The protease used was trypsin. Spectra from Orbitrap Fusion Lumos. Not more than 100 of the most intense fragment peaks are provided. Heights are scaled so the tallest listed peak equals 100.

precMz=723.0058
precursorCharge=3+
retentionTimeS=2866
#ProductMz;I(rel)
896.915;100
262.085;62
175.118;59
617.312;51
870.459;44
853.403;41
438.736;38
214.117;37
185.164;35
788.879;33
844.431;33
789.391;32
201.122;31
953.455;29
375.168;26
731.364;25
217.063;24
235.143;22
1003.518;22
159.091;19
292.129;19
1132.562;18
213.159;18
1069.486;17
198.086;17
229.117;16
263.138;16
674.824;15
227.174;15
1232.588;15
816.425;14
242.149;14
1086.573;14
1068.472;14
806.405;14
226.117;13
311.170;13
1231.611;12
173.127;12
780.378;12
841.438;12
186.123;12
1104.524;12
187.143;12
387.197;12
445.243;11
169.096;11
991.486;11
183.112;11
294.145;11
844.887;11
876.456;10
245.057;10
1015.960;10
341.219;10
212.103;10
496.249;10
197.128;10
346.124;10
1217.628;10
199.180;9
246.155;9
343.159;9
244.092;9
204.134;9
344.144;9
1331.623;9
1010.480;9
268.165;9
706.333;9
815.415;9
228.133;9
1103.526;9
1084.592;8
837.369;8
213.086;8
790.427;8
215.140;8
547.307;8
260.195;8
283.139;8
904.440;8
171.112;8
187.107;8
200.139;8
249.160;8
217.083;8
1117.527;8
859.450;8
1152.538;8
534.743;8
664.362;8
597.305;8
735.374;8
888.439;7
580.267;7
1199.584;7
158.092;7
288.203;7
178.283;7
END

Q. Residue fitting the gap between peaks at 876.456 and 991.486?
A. A difference of 115.030 is observed; it matches aspartate (D), residue mass 115.027.

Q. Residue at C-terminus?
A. Arginine, written R.

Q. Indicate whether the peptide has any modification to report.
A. Yes, it has oxidation on M1.

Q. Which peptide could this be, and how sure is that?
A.
- M[Oxidation]NLSEEVDLEDYVARPDR, secure

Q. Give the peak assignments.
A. {"175.118": "y1", "387.197": "y3", "876.456": "y7", "438.736": "y7^2+", "991.486": "y8", "496.249": "y8^2+", "617.312": "y10^2+", "674.824": "y11^2+", "788.879": "y13^2+", "853.403": "y14^2+", "896.915": "y15^2+", "953.455": "y16^2+", "1010.480": "y17^2+", "262.085": "b2", "375.168": "b3", "158.092": "y1-NH3", "597.305": "y5-NH3", "1331.623": "y11-NH3", "844.887": "y14-NH3^2+", "198.086": "b2-CH4SO", "245.057": "b2-NH3", "311.170": "b3-CH4SO", "344.144": "internal-EVD", "346.124": "internal-SEE"}

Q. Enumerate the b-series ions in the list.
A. b2 and b3.

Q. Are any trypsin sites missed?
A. Missed cleavages: none.